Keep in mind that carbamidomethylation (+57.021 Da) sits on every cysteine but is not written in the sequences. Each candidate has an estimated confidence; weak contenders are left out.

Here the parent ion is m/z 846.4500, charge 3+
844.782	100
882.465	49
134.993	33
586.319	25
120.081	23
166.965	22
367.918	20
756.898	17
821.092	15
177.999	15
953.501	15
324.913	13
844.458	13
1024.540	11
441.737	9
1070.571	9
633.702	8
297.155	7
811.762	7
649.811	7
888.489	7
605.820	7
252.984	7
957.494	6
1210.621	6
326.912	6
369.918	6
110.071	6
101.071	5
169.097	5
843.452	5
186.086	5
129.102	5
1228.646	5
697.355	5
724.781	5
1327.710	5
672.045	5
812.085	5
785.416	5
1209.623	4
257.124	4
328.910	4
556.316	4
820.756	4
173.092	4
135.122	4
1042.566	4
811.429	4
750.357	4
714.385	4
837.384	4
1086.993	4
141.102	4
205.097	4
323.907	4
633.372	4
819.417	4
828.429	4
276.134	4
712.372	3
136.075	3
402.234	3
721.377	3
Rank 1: AGLASRWTNLGTVNAAAPAQPSTGPK picked at isotope +1 (fairly confident, 90%)
Elemental formula: C110H178N34O35 | Theoretical neutral mass: 2535.3194 Da | Explained intensity: 39% | Backbone bonds with an ion: 14 of 25 | Order not fixed by the main ion series: A1-R6, W7-T8, G11-T12, P21-S22, T23-K26
Peaks accounted for:
844.782	100 <n/a>
882.465	49 <y(9)>
134.993	33 <n/a>
586.319	25 <y(6)>
120.081	23 <n/a>
166.965	22 <n/a>
367.918	20 <n/a>
756.898	17 <b(15)^2>
821.092	15 <n/a>
177.999	15 <n/a>
953.501	15 <y(10)>
324.913	13 <n/a>
844.458	13 <b(8) isotope>
1024.540	11 <y(11)>
441.737	9 <y(9)^2>
1070.571	9 <b(10)>
633.702	8 <n/a>
297.155	7 <PAQ internal>
811.762	7 <n/a>
649.811	7 <n/a>
888.489	7 <n/a>
605.820	7 <b(12)-18^2>
252.984	7 <n/a>
957.494	6 <b(9)>
1210.621	6 <b(12)-18>
326.912	6 <n/a>
369.918	6 <n/a>
110.071	6 <n/a>
101.071	5 <a(2)>
169.097	5 <n/a>
843.452	5 <b(8)>
186.086	5 <n/a>
129.102	5 <y(1)-18>
1228.646	5 <b(12)>
697.355	5 <y(7)-17>
724.781	5 <n/a>
1327.710	5 <b(13)>
672.045	5 <n/a>
812.085	5 <n/a>
785.416	5 <y(8)>
1209.623	4 <y(13)>
257.124	4 <NAA internal>
328.910	4 <n/a>
556.316	4 <b(6)>
820.756	4 <n/a>
173.092	4 <n/a>
135.122	4 <n/a>
1042.566	4 <n/a>
811.429	4 <n/a>
750.357	4 <n/a>
714.385	4 <y(7)>
837.384	4 <n/a>
1086.993	4 <n/a>
141.102	4 <n/a>
205.097	4 <n/a>
323.907	4 <n/a>
633.372	4 <n/a>
819.417	4 <b(17)-17^2>
828.429	4 <n/a>
276.134	4 <n/a>
712.372	3 <b(14)-18^2>
136.075	3 <n/a>
402.234	3 <y(4)>
721.377	3 <b(14)^2>

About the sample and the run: Species: Homo sapiens. Cleavage enzyme: trypsin. Fragmentation used: HCD.